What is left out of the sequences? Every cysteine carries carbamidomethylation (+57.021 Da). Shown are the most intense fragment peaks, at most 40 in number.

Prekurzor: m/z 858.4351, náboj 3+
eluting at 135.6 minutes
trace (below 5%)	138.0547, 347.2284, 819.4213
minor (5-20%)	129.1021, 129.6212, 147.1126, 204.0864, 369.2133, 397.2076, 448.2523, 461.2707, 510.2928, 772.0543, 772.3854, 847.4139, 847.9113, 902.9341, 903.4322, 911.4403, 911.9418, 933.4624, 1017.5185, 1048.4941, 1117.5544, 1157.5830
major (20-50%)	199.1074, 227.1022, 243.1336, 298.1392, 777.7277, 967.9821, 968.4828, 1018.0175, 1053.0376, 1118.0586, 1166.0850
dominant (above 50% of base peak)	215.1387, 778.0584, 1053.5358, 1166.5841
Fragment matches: 129.1021 y1-H2O+ | 147.1126 y1+ | 215.1387 a2+ | 243.1336 b2+ | 298.1392 int PEA | 347.2284 y3+ | 397.2076 int PEAV | 461.2707 y4+ | 510.2928 int PEAVL | 777.7277 y21+++ | 819.4213 y7+ | 847.4139 y15++ | 847.9113 y15++ isotope | 902.9341 y16-NH3++ | 903.4322 y16-NH3++ isotope | 911.4403 y16++ | 911.9418 y16++ isotope | 933.4624 y8+ | 967.9821 y17++ | 968.4828 y17++ isotope | 1017.5185 y18++ | 1018.0175 y18++ isotope | 1048.4941 y9+ | 1053.0376 y19++ | 1053.5358 y19++ isotope | 1117.5544 y20++ | 1118.0586 y20++ isotope | 1166.0850 y21++
Leading candidate: IEPEAVLQTRVSAMDNTQENSLK 99%
Formula: C107H181N31O40S | Calculated mass: 2572.2803 Da | Precursor error: +1.2 ppm | Share of listed intensity explained: 65% | Bond coverage: 13 of 22 | Protein: Isoform 2 of Band 4.1-like protein 1 (EPB41L1, Q9H4G0-2) | Observed mass: 2572.283 Da | Order not fixed by the main ion series: I1-E2, T9-M14, T17-E19, S21-L22

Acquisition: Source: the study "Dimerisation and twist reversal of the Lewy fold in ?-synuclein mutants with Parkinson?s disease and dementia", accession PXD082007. Organism(s): Homo sapiens. Protein digestion was performed with trypsin. Fragmentation type: HCD.